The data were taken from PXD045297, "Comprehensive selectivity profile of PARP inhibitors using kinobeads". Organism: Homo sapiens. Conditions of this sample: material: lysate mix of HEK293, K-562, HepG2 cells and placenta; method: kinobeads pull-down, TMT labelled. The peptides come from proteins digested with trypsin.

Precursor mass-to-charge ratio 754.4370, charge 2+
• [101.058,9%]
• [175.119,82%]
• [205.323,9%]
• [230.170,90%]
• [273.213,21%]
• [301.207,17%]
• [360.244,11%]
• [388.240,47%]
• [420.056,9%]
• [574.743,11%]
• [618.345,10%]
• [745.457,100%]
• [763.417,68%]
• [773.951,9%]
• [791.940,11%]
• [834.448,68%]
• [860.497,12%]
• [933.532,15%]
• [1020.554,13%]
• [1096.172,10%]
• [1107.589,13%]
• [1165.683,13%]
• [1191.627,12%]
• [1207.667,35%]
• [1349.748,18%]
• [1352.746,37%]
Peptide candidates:
#1 (tmt)-ASLFDAVSSLIR (99%)
Theoretical neutral mass: 1506.8609 Da; Intensity explained: 77%; Backbone bonds with an ion: 8 of 11; Protein: 5'-AMP-activated protein kinase subunit gamma-1 (PRKAG1, P54619); Location: 136-147; Measured neutral mass: 1506.859 Da; Stretches of unproven order: L3-D5
Fragment matches: 175.119 [y1] | 230.170 [tag ion] | 273.213 [a1] | 301.207 [b1] | 360.244 [a2] | 388.240 [b2] | 745.457 [y7] | 763.417 [b5] | 834.448 [b6] | 933.532 [b7] | 1020.554 [b8] | 1107.589 [b9] | 1207.667 [y11]